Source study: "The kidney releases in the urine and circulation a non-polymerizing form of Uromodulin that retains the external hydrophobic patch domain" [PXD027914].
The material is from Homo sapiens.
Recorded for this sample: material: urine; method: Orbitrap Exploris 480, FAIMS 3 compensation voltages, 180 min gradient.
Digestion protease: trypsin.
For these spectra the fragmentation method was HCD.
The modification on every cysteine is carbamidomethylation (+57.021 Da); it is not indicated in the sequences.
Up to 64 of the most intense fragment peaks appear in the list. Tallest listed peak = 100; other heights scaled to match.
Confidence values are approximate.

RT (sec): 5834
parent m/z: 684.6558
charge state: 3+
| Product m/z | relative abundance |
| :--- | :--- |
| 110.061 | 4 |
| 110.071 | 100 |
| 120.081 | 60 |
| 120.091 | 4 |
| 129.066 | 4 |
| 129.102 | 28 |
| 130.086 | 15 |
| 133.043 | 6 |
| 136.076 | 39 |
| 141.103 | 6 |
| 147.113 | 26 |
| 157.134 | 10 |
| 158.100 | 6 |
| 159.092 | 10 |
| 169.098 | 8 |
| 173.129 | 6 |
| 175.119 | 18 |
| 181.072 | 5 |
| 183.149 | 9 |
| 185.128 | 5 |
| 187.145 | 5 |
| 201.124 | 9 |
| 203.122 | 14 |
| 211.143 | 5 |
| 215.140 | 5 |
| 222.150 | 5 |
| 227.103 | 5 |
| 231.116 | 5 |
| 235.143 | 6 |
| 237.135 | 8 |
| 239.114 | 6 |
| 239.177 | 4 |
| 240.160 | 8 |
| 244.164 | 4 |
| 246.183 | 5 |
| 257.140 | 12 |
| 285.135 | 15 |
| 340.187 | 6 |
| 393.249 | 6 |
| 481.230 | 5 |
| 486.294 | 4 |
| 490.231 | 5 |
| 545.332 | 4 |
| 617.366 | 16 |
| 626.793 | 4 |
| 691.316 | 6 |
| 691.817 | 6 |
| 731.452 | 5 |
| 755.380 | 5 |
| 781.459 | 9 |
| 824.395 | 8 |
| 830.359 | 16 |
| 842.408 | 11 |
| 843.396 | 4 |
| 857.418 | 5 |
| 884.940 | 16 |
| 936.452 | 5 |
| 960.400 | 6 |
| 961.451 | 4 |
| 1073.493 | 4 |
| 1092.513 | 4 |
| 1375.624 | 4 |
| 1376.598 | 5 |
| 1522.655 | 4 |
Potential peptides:
* HFDLELSHLCEYDFVK | 0.99
Elemental formula: C94H134N22O28S
Theoretical neutral mass: 2050.9459 Da
Error: -0.1 ppm
From protein: Mannan-binding lectin serine protease 2 (MASP2, O00187)
Neutral mass: 2050.946 Da
Peptide ends: one end was not made by the enzyme
Stretches of unproven order: H1-F2, D3-L6, Y12-D13
Assignments: 147.113 [y1] | 246.183 [y2] | 393.249 [y3] | 960.400 [y7] | 1073.493 [y8] | 285.135 [b2] | 755.380 [b6] | 842.408 [b7] | 490.231 [b8(2+)] | 626.793 [b10(2+)] | 691.316 [b11(2+)] | 830.359 [b13(2+)] | 129.102 [y1-H2O] | 130.086 [y1-NH3] | 824.395 [b7-H2O] | 961.451 [b8-H2O] | 481.230 [b8-H2O(2+)] | 257.140 [a2] | 173.129 [int(LS-CO)] | 201.124 [int(LS)] | 110.071 [H immonium] | 120.081 [F immonium] | 133.043 [C(cam) immonium] | 136.076 [Y immonium] | 691.817 [b11(2+) iso1]